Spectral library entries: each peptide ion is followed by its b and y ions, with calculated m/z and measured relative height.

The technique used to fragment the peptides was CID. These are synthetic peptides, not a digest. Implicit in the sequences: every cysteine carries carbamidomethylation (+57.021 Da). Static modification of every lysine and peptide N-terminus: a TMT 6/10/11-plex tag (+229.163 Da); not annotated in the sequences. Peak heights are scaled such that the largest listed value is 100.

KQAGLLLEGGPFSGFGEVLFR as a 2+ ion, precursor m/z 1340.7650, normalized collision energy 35
435.271/3 y3
534.340/10 y4
587.428/22 b1
713.445/6 b10²⁺
715.487/22 b2
720.404/2 y6
786.524/17 b3
835.506/2 b12²⁺
843.545/17 b4
862.954/1 y16²⁺
867.472/4 y7
907.532/5 b14²⁺
919.496/1 y17²⁺
924.494/12 y8
956.629/24 b5
981.067/2 b15²⁺
983.525/4 y19²⁺
1009.577/3 b16²⁺
1011.526/10 y9
1069.713/35 b6
1074.099/16 b17²⁺
1123.633/15 b18²⁺
1158.594/4 y10
1180.175/8 b19²⁺
1182.797/33 b7
1253.709/8 b20²⁺
1255.647/26 y11
1311.840/83 b8
1312.668/62 y12
1368.861/20 b9
1369.690/100 y13
1425.883/17 b10
1498.733/23 y14
1522.936/2 b11
1611.817/26 y15
1670.004/6 b12
1724.901/17 y16
1757.036/5 b13
1814.058/3 b14
1837.985/8 y17
1895.006/26 y18
1961.126/4 b15
1966.043/17 y19

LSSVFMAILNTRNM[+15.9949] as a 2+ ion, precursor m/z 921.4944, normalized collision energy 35
343.254/33 b1
517.318/33 b3
616.387/50 b4
651.288/17 y5
763.455/50 b5
764.372/50 y6
781.950/67 b12²⁺
838.971/100 b13²⁺
877.456/50 y7
894.496/67 b6
948.493/17 y8
965.533/67 b7
1078.617/67 b8
1079.534/67 y9
1191.701/33 b9
1226.602/33 y10
1499.734/17 y13

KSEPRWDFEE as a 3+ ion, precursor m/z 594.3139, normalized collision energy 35
277.103/2 y2
294.218/5 b1²⁺
337.734/7 b2²⁺
402.255/100 b3²⁺
424.171/11 y3
450.781/5 b4²⁺
528.832/7 b5²⁺
539.198/5 y4
621.872/2 b6²⁺
674.460/2 b2
679.385/30 b7²⁺
725.278/2 y5
752.919/14 b8²⁺
803.503/32 b3
817.441/39 b9²⁺
978.432/36 y7
1194.506/2 y9

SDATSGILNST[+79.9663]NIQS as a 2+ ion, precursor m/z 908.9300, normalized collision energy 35
347.193/2 y3
432.229/6 b2
503.266/11 b3
604.314/20 b4
642.249/5 y5
691.346/21 b5
729.281/18 y6
748.367/14 b6
843.324/56 y7
861.452/100 b7
956.408/47 y8
974.536/47 b8
1069.493/5 y9
1088.578/21 b9
1126.514/8 y10
1175.611/3 b10
1213.546/23 y11
1356.625/3 b11
1385.631/5 y13
1470.667/3 b12
1500.658/3 y14
1583.752/48 b13

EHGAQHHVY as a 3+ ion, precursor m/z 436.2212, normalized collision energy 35
182.081/12 y1
248.639/12 b2²⁺
277.150/12 b3²⁺
278.137/5 y4²⁺
281.150/14 y2
312.669/8 b4²⁺
342.167/5 y5²⁺
359.213/15 b1
376.698/47 b5²⁺
377.685/6 y6²⁺
406.196/34 y7²⁺
418.208/75 y3
445.228/24 b6²⁺
474.725/18 y8²⁺
496.272/14 b2
513.757/100 b7²⁺
553.293/7 b3
555.267/3 y4
563.291/31 b8²⁺
624.330/4 b4
683.326/4 y5
752.389/3 b5
754.363/1 y6
811.385/1 y7
889.448/2 b6

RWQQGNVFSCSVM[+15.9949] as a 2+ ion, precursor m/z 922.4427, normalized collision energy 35
386.271/2 b1
500.270/2 b6²⁺
549.804/2 b7²⁺
572.351/1 b2
599.216/1 y5
623.338/4 b8²⁺
666.854/3 b9²⁺
700.409/3 b3
746.285/2 y6
746.870/10 b10²⁺
790.385/36 b11²⁺
828.468/4 b4
839.920/100 b12²⁺
845.353/2 y7
885.489/1 b5
999.532/3 b6
1098.601/7 b7
1144.476/1 y10
1245.669/7 b8
1332.701/3 b9
1579.764/1 b11
1678.832/1 b12

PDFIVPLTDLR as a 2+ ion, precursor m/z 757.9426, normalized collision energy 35
288.203/71 y2
327.223/1 b1
357.711/1 y6²⁺
403.230/2 y3
442.250/64 b2
504.278/1 y4
537.321/1 y9²⁺
589.318/15 b3
594.835/4 y10²⁺
617.362/4 y5
702.402/60 b4
714.414/57 y6
801.471/64 b5
813.483/19 y7
898.524/3 b6
926.567/12 y8
1011.608/9 b7
1073.635/57 y9
1112.655/3 b8
1188.662/4 y10
1227.682/100 b9
1340.766/5 b10

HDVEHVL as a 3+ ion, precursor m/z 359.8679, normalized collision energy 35
132.102/10 y1
184.618/4 y3²⁺
231.170/3 y2
241.632/2 b2²⁺
249.140/1 y4²⁺
291.166/3 b3²⁺
298.674/1 y5²⁺
367.229/5 b1
368.229/1 y3
424.217/32 b5²⁺
473.751/100 b6²⁺
482.256/7 b2
497.272/2 y4
581.324/2 b3
710.367/1 b4

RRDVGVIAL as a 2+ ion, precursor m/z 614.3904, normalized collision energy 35
203.139/2 y2
316.223/2 y3
378.738/4 b4²⁺
386.271/15 b1
407.248/13 b5²⁺
421.758/3 y8²⁺
456.782/40 b6²⁺
513.325/41 b7²⁺
542.372/14 b2
548.843/100 b8²⁺
571.381/12 y6
657.399/17 b3
686.408/1 y7
756.468/2 b4
842.509/8 y8
912.558/2 b6

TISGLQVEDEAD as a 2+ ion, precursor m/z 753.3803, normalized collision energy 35
331.218/8 b1
444.302/46 b2
449.151/12 y4
531.334/12 b3
578.194/38 y5
588.355/8 b4
677.262/54 y6
701.440/50 b5
805.321/23 y7
829.498/65 b6
918.405/4 y8
928.567/100 b7
975.427/8 y9
1057.609/77 b8
1062.459/31 y10
1172.636/12 b9
1175.543/4 y11
1301.679/12 b10